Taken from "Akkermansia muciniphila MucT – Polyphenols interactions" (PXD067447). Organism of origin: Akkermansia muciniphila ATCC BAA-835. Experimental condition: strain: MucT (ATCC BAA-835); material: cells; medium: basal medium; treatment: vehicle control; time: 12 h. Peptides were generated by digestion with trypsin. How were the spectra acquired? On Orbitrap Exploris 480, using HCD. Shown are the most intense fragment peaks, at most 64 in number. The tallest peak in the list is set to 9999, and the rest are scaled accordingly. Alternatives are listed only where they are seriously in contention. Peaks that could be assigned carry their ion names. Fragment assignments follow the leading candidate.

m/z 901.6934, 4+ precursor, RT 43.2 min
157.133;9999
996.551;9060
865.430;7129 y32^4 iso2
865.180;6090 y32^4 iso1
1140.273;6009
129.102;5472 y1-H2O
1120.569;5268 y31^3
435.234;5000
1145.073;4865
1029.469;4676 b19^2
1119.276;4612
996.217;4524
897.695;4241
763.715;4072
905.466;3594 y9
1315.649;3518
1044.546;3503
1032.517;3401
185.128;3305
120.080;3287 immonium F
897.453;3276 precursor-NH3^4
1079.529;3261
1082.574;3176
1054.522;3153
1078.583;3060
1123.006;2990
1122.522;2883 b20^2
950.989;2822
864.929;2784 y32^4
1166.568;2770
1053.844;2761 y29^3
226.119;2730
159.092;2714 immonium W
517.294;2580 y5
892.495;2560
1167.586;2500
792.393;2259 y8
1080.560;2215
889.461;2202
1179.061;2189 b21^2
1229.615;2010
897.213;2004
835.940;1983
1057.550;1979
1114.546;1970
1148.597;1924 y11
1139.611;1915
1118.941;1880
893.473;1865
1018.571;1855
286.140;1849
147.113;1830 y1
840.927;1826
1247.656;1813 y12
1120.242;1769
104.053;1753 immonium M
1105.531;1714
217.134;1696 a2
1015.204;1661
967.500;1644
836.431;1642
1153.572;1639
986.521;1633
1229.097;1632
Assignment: FPSISAQKEHARDVSDCADWLVDKLSGMGLEAK
Estimated confidence: 0.90
Alternative assignments: none
Modifications: none | Molecular formula: C156H247N43O51S2 | Theoretical neutral mass: 3602.7498 Da | Precursor error: -1.5 ppm | Explained intensity: 33% | Protein match: Peptidase M20 (Amuc_1759, B2UMM1) | Taxon: Akkermansia muciniphila | Neutral mass: 3602.744 Da